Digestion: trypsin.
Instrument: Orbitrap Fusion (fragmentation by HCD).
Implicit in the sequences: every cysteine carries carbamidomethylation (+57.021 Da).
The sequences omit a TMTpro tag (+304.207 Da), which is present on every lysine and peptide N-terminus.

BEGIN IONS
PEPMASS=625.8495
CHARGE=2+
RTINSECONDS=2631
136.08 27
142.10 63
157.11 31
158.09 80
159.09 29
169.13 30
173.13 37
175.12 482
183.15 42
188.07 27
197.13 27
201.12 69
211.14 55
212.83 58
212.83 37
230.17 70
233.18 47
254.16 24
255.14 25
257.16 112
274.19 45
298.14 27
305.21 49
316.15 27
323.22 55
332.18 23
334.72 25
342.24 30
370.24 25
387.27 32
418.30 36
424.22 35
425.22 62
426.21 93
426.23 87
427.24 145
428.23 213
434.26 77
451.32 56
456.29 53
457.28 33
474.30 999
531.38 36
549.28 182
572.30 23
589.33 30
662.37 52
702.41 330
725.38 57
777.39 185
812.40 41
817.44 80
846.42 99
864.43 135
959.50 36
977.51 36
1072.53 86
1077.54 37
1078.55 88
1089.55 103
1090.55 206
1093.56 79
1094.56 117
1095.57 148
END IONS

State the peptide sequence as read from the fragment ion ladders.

Precursor at m/z 625.8495 and 2+, hence neutral mass 1249.684 Da.

With water plus a proton (19.018) as the starting point, the y ladder from the C-terminus reads:
y1 175.12: +156.10 = R
y2 274.19: +99.07 = V
y3 387.27: +113.08 = L/I
y4 474.30: +87.03 = S
y5 589.33: +115.03 = D
y6 702.41: +113.08 = L/I
y7 817.44: +115.03 = D
Subtract the last y ion from the whole peptide (MH+): 433.25 = E with the terminal +304.21

b series from the N-terminal end, starting value H+ (1.007):
b1 434.26: +433.25 = E with the terminal +304.21
b2 549.28: +115.02 = D
b3 662.37: +113.09 = L/I
b4 777.39: +115.02 = D
b5 864.43: +87.04 = S
b6 977.51: +113.08 = L/I
From the final b ion to the whole peptide (MH+ minus water): 255.17 = a gap that may be R + V (this step gives no order)

The match is EDLDSLVR (calculated mass 1249.684 Da). Telling L from I takes more than these masses.

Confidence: very high
Peak identities: {"y1-H2O": 157.11, "y1-NH3": 158.09, "internal SL-CO": 173.13, "y1": 175.12, "internal SL": 201.12, "y2-NH3": 257.16, "y2": 274.19, "internal LDS-H2O": 298.14, "whole tag": 305.21, "internal LDS": 316.15, "y3-NH3": 370.24, "y3": 387.27, "b1": 434.26, "y4-H2O": 456.29, "y4-NH3": 457.28, "y4": 474.30, "b2": 549.28, "y5-NH3": 572.30, "y5": 589.33, "b3": 662.37, "y6": 702.41, "b4": 777.39, "y7": 817.44, "b5-H2O": 846.42, "b5": 864.43, "b6-H2O": 959.50, "b6": 977.51}